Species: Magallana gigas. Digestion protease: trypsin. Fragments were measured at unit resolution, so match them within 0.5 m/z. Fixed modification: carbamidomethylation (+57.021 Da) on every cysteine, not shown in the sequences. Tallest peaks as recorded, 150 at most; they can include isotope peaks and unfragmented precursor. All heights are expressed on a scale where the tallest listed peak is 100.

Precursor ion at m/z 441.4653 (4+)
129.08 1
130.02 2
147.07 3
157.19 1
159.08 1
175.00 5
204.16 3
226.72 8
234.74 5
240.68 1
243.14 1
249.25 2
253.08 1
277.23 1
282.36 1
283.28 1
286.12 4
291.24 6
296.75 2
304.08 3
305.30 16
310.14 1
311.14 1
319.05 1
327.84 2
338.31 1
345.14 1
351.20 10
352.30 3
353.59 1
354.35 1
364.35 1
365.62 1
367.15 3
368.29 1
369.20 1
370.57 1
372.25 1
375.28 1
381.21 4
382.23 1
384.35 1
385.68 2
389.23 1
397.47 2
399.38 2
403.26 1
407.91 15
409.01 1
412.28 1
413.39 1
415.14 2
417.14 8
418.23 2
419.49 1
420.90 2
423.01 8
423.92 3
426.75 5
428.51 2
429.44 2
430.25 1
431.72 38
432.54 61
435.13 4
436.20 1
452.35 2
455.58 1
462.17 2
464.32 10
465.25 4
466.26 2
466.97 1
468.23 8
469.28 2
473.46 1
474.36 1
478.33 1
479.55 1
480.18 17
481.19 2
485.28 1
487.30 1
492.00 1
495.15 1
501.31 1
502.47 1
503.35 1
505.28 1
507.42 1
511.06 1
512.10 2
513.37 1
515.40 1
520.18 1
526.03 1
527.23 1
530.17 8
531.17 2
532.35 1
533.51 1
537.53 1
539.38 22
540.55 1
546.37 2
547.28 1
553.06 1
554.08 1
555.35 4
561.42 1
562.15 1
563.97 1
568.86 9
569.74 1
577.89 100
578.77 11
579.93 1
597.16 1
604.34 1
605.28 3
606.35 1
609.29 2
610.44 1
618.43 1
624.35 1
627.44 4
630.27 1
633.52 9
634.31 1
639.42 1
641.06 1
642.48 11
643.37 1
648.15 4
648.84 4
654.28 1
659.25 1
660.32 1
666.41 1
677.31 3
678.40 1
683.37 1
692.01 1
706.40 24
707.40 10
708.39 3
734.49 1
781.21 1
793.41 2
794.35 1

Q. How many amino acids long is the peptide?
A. It has 15 residues.

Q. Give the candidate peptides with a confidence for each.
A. DHNIEGDKLSWSAYK
Confidence: 0.99

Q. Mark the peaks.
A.
147.07,y(1)
381.21,y(3)
468.23,y(4)
577.89,y(10)^2+
642.48,y(11)^2+
367.15,b(3)
480.18,b(4)
305.30,b(5)^2+
555.35,b(10)^2+
432.54,b(11)^3+
568.86,y(10)-H2O^2+
633.52,y(11)-H2O^2+
462.17,b(4)-H2O
368.29,b(3) isotope
382.23,y(3) isotope
469.28,y(4) isotope
481.19,b(4) isotope

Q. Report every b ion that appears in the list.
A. b3, b4, b5, b10 and b11.

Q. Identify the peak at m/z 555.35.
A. Ion: b(10)^2+. m/z: 555.35. Corresponds to the first 10 residues (DHNIEGDKLS), charge 2+.

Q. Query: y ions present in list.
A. y1, y3, y4, y10 and y11.